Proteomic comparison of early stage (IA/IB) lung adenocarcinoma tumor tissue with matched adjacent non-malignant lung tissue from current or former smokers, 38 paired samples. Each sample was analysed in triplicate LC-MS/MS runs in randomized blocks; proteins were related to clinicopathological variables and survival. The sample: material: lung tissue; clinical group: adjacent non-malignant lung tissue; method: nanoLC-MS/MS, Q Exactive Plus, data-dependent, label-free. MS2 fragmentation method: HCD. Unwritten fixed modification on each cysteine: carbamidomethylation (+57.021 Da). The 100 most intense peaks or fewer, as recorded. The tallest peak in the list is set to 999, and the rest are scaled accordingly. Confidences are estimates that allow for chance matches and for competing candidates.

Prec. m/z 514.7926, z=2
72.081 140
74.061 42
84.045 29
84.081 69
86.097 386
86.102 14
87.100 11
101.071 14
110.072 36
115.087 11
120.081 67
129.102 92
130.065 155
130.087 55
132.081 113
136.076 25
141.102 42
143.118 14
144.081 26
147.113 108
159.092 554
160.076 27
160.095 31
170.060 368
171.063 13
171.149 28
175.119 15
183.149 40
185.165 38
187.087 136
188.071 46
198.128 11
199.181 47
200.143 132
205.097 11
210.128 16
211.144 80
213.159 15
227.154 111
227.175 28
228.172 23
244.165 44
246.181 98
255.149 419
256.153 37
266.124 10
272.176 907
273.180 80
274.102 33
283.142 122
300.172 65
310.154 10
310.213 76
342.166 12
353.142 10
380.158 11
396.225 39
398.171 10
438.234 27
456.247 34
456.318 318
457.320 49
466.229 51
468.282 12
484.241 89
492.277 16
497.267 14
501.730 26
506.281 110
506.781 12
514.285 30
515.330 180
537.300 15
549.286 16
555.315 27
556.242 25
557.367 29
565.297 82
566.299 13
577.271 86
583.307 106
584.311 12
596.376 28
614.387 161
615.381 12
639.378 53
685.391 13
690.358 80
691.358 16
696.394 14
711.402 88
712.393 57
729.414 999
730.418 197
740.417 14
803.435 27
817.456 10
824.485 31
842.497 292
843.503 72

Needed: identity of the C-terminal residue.
K, that is, lysine.

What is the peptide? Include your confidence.
* WIN[+0.9840]GTPLVK, very strong

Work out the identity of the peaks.
- 72.081: immonium V
- 74.061: immonium T
- 84.081: immonium K-NH3
- 86.097: immonium L/I
- 87.100: immonium L/I 13C
- 129.102: y1-H2O
- 130.087: y1-NH3
- 147.113: y1
- 159.092: immonium W
- 160.095: immonium W 13C
- 183.149: int PL-CO
- 185.165: int LV-CO
- 211.144: int PL
- 213.159: int LV
- 228.172: y2-H2O
- 246.181: y2
- 272.176: a2
- 273.180: a2 13C
- 274.102: int N[+0.9840]GT
- 300.172: b2
- 310.213: int PLV
- 398.171: b3-NH3
- 456.318: y4
- 457.320: y4 13C
- 506.281: prec-NH3 2+
- 506.781: prec-NH3 2+ 13C
- 556.242: b5-NH3
- 557.367: y5
- 596.376: y6-H2O
- 614.387: y6
- 711.402: y7-H2O
- 712.393: y7-NH3
- 729.414: y7
- 730.418: y7 13C
- 824.485: y8-H2O
- 842.497: y8
- 843.503: y8 13C

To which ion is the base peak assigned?
m/z 729.414: y7, the last 7 residues (NGTPLVK), charge 1+.